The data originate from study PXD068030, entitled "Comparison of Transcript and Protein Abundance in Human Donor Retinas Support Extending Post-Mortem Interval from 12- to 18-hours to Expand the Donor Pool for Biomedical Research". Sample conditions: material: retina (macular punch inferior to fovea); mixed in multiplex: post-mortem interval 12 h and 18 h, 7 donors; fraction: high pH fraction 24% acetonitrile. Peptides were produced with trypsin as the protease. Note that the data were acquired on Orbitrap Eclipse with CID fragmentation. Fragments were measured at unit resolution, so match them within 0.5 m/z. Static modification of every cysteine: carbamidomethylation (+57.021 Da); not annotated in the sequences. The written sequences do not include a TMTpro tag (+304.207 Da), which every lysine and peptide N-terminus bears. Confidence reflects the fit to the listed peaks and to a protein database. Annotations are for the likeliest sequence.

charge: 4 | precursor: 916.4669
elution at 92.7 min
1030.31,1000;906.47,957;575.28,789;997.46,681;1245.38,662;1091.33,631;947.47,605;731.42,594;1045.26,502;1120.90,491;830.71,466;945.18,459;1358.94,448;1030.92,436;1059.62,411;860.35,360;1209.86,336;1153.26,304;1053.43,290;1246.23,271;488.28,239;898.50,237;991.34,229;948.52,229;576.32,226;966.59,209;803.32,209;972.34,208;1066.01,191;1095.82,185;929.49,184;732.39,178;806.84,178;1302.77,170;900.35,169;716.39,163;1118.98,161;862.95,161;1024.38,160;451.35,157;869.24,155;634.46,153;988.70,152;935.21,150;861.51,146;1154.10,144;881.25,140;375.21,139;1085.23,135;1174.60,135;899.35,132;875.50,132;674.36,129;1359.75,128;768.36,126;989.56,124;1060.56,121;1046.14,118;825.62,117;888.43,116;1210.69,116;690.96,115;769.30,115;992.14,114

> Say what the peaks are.
- y3 +AER, 375.21
- y4 +L, 488.28
- y5 +S, 575.28
- y6 +V, 674.36
- y7 +G, 731.42
- y8 +E, 860.35
- y9 +S, 947.47
- y10 +L, 1060.56
- y11 +N, 1174.60
- y17^2, 888.43
- y31^3, 1091.33
- b3 +SLE, 634.46
- b15^2, 945.18
- b16^2 +S, 988.70
- b17^2 +L, 1045.26
- b18^2 +T, 1095.82
- b19^2 +D, 1153.26
- b20^2 +L, 1209.86
- b21^2 +A, 1245.38
- b23^2 +NL, 1358.94
- y9-H2O, 929.49
- y5 isotope, 576.32
- y7 isotope, 732.39
- y8 isotope, 861.51
- y9 isotope, 948.52

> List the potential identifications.
SLEQYDQVLDGAHGASLTDLANLSEGVSLAER (high)